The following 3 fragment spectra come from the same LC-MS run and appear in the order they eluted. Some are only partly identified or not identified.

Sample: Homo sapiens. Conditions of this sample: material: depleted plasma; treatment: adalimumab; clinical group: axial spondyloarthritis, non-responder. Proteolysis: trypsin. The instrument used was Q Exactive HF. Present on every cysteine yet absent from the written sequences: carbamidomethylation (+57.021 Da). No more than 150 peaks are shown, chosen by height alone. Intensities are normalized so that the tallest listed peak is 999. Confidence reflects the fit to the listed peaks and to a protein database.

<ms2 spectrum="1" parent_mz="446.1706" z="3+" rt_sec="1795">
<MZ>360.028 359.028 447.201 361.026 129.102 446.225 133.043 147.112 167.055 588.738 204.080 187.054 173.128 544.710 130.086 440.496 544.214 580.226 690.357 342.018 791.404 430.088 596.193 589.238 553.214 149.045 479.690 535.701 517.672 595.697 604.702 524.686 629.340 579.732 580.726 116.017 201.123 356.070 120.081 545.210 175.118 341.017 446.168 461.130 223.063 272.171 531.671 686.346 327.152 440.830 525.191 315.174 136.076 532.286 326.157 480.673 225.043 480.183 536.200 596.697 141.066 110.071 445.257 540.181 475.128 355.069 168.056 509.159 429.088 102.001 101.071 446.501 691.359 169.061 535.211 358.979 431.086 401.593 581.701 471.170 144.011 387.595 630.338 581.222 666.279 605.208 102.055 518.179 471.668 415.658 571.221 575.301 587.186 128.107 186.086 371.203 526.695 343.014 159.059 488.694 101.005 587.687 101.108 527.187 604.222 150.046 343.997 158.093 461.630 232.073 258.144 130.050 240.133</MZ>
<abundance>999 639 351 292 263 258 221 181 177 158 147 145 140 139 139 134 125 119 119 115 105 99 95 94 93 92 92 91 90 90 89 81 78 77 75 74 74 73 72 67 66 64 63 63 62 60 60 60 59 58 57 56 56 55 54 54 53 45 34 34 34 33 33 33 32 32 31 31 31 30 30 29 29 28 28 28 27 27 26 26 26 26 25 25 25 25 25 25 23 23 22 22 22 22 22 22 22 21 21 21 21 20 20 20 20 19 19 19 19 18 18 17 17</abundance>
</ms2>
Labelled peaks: 147.112 (y1 +K) | 488.694 (y7(2+)) | 553.214 (y8(2+) +E) | 588.738 (y9(2+) +A) | 232.073 (b2 +CA) | 129.102 (y1-18) | 130.086 (y1-17) | 258.144 (y2-17) | 479.690 (y7-18(2+)) | 480.183 (y7-17(2+)) | 544.214 (y8-18(2+)) | 544.710 (y8-17(2+)) | 579.732 (y9-18(2+)) | 580.226 (y9-17(2+)) | 133.043 (a1) | 204.080 (a2) | 440.496 (prec-17(3+)) | 446.168 (prec(3+)) | 101.071 (Q immonium) | 101.108 (K immonium) | 102.055 (E immonium) | 120.081 (F immonium) | 440.830 (prec-17(3+) M+1) | 446.501 (prec(3+) M+1) | 545.210 (y8-17(2+) M+1) | 580.726 (y9-17(2+) M+1) | 589.238 (y9(2+) M+1)
Peptide call: CAEENCFIQK + a calcium ion in place of two protons (+37.947 Da) (site open)
Confidence: 35%
Lower-ranked matches: anything else (65%)

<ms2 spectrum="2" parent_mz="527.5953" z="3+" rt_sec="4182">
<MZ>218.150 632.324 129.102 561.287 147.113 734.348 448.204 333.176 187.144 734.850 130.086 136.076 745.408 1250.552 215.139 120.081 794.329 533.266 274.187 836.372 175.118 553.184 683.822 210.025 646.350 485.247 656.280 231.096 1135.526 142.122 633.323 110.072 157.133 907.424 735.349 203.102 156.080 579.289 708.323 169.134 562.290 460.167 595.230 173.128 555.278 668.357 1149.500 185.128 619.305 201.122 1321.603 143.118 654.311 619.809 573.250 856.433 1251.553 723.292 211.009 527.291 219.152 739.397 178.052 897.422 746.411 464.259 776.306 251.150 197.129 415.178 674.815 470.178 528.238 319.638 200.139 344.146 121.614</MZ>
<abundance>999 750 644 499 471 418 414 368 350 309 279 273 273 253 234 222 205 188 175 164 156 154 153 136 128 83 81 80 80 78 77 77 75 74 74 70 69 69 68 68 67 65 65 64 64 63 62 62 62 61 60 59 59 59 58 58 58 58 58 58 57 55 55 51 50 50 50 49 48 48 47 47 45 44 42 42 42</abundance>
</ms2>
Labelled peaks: 147.113 (y1 +K) | 218.150 (y2 +A) | 333.176 (y3 +D) | 448.204 (y4 +D) | 561.287 (y5 +L) | 632.324 (y6 +A) | 745.408 (y7 +I) | 619.305 (y11(2+)) | 683.822 (y12(2+) +E) | 734.348 (y13(2+) +T) | 215.139 (b2 +IT) | 595.230 (b5 +END[Cation:Na]) | 708.323 (b6 +I) | 836.372 (b7 +Q) | 129.102 (y1-18) | 130.086 (y1-17) | 200.139 (y2-18) | 201.122 (y2-17) | 856.433 (y8-17) | 674.815 (y12-18(2+)) | 197.129 (b2-18) | 187.144 (a2) | 157.133 (internal IA-28) | 185.128 (internal IA) | 203.102 (internal TE-28) | 231.096 (internal TE) | 344.146 (internal LDD) | 415.178 (internal ALDD) | 219.152 (y2 M+1) | 562.290 (y5 M+1) | 619.809 (y11(2+) M+1) | 633.323 (y6 M+1) | 734.850 (y13(2+) M+1) | 735.349 (y13(2+) M+2) | 746.411 (y7 M+1)
Peptide call: ITENDIQIALDDAK + a sodium ion in place of a proton (+21.982 Da) (site open)
Confidence: 90%
From protein: Apolipoprotein B-100 (APOB, P04114) | Protein's organism: Homo sapiens

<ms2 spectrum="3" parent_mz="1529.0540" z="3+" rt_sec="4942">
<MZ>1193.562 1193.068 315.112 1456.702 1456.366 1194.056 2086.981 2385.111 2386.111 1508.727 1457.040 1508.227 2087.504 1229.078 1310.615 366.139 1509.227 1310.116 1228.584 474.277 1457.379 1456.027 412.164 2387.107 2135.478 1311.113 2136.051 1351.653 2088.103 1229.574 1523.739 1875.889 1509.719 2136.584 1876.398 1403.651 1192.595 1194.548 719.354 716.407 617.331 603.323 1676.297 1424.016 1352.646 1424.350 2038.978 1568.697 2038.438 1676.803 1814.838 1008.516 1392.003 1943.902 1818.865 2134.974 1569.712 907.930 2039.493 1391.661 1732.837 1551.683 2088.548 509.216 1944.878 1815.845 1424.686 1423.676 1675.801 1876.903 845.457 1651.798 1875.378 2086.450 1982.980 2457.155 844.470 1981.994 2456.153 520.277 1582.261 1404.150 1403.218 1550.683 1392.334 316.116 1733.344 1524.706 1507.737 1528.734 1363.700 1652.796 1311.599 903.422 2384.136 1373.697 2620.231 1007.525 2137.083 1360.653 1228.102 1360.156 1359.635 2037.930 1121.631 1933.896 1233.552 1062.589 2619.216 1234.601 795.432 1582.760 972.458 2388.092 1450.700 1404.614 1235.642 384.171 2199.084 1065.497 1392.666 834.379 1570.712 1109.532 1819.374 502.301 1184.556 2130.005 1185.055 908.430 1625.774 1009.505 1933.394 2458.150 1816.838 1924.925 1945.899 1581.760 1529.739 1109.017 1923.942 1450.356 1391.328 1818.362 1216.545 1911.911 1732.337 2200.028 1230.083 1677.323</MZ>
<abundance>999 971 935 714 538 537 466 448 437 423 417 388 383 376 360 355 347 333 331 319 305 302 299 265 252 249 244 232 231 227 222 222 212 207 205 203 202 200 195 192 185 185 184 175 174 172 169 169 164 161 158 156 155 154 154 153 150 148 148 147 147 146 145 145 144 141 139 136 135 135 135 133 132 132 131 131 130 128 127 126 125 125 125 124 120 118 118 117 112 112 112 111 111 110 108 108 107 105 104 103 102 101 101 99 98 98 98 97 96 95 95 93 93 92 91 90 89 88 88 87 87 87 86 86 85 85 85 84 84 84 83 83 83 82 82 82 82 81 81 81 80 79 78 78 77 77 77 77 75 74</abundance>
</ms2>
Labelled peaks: nothing assigned
Peptide call: no reliable match